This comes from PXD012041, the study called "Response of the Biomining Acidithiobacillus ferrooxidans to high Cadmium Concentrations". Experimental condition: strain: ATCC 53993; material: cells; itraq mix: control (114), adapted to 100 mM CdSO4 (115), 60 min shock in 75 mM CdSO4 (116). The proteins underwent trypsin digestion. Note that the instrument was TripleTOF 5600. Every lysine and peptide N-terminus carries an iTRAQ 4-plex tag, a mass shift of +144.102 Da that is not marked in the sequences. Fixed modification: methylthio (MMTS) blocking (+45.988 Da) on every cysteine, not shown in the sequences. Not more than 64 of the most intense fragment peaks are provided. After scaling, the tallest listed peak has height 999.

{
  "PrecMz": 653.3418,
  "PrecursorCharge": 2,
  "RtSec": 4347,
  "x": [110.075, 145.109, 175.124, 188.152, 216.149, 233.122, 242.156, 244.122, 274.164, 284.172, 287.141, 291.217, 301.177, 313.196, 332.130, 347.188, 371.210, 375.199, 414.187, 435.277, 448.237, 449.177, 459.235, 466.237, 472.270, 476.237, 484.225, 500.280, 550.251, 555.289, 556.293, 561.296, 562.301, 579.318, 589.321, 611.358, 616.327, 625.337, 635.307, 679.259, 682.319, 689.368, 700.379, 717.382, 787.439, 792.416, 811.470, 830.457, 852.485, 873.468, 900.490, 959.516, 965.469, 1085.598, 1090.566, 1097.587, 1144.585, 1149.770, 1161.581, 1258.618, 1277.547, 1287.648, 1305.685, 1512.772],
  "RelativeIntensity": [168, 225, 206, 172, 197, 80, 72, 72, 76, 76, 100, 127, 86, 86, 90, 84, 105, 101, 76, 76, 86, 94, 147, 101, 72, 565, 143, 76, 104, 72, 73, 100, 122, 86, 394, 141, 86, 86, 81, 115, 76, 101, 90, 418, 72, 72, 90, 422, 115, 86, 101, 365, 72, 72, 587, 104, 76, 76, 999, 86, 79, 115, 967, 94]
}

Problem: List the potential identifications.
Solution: AMELQITAER [99%]

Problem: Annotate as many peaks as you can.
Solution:
- 375.20: y3 +AER
- 959.52: y8
- 1090.57: y9 +M
- 216.15: b1 +A
- 347.19: b2 +M
- 476.24: b3 +E
- 589.32: b4 +L
- 717.38: b5 +Q
- 830.46: b6 +I
- 287.14: y2-17
- 700.38: y6-17
- 188.15: a1
- 448.24: a3
- 145.11: whole tag

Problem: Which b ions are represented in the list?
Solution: b1, b2, b3, b4, b5 and b6.

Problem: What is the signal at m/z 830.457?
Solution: The signal at m/z 830.457 corresponds to b6, namely the first 6 residues (AMELQI), charge 1+.

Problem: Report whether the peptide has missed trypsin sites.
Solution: No, none.

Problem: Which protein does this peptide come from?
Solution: SPFH/Band 7/PHB domain protein (DN052_10485, A0A2W1K322), residues 173 to 182 (not unique: other genes encoding it, 1).